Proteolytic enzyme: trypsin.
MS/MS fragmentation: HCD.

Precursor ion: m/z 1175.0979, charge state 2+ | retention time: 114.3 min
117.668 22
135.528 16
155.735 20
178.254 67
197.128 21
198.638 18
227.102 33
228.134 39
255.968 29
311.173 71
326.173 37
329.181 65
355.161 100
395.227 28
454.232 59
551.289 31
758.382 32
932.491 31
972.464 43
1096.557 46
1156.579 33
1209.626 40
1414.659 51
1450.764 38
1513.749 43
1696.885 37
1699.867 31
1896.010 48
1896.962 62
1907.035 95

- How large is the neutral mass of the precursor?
  2348.181 Da, the result of (m/z minus 1.00728) times 2.

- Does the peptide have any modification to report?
  No modifications to list.

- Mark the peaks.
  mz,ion
395.227,y3
758.382,y6
972.464,y8
1156.579,y10
1414.659,y12
1513.749,y13
1699.867,y15
197.128,b2
326.173,b3
454.232,b4
551.289,b5
355.161,int. PEQ

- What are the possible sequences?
  VPEQPVSVVEEAIDVAYETFK, 99%

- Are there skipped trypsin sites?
  No, none.

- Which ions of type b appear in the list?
  b2, b3, b4 and b5.